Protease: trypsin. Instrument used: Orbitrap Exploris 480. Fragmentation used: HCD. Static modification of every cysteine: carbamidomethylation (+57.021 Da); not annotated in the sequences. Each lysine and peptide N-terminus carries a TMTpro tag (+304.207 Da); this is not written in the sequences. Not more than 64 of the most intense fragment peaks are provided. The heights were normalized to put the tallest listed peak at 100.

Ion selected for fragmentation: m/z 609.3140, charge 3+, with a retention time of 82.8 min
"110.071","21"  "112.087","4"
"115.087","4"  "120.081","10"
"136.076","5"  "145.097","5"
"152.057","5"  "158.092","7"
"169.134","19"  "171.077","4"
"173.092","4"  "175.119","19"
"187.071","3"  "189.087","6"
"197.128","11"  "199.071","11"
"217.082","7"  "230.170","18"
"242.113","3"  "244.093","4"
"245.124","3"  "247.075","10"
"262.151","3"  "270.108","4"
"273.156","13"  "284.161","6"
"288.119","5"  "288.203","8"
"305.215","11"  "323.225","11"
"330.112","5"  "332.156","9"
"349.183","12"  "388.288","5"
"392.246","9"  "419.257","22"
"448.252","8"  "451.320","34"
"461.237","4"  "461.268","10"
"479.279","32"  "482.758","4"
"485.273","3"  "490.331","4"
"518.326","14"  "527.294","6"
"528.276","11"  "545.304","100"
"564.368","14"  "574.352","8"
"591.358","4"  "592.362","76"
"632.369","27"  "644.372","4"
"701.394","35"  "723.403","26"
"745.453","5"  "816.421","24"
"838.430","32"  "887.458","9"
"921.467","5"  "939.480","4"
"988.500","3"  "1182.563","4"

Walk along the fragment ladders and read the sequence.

The precursor's neutral mass is 1824.920 Da, given m/z 609.3140 and charge 3+.

y ladder, starting at 19.018 for water plus a proton, read from the C-terminus:
y1 175.119: +156.101 = R
y2 262.151: +87.032 = S
y3 349.183: +87.032 = S
y4 448.252: +99.069 = V
y5 545.304: +97.052 = P
y6 644.372: +99.068 = V
y7 701.394: +57.022 = G
y8 816.421: +115.027 = D
y9 887.458: +71.037 = A
y10 988.500: +101.042 = T
Mass difference, last y ion to MH+: 837.43 = an unassigned stretch

b fragments, read from the N-terminus, starting with one proton (1.007):
b1 392.246: +391.239 = S with the terminal +304.21
b2 479.279: +87.033 = S
b3 592.362: +113.083 = L/I
b4 723.403: +131.041 = M
b5 838.430: +115.027 = D
b6 939.480: +101.050 = T
b? 1182.563: +243.083 = a gap (could be D + Q, or E + N, or G + W, in either order)

The matching peptide is SSLMDTADGVPVSSR; 1824.921 Da is its calculated mass. The steps do not tell L from I, so the letters chosen there are not shown by the ladders.

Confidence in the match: very high
Explained peaks: 112.087 (immonium R-NH3), 145.097 (internal TA-CO), 158.092 (y(1)-NH3), 169.134 (internal VP-CO), 173.092 (internal TA), 175.119 (y(1)), 187.071 (internal AD), 189.087 (internal DT-CO), 197.128 (internal VP), 199.071 (internal DT-H2O), 217.082 (internal DT), 244.093 (internal ADG), 245.124 (y(2)-NH3), 247.075 (internal MD), 262.151 (y(2)), 270.108 (internal DTA-H2O), 273.156 (y(5)^2+), 284.161 (internal PVS), 288.119 (internal DTA), 305.215 (cleaved tag), 332.156 (y(3)-NH3), 349.183 (y(3)), 392.246 (b(1)), 448.252 (y(4)), 461.268 (b(2)-H2O), 479.279 (b(2)), 527.294 (y(5)-H2O), 528.276 (y(5)-NH3), 545.304 (y(5)), 564.368 (a(3)), 574.352 (b(3)-H2O), 592.362 (b(3)), 644.372 (y(6)), 701.394 (y(7)), 723.403 (b(4)), 816.421 (y(8)), 838.430 (b(5)), 887.458 (y(9)), 921.467 (b(6)-H2O), 939.480 (b(6)), 988.500 (y(10)), 1182.563 (b(9))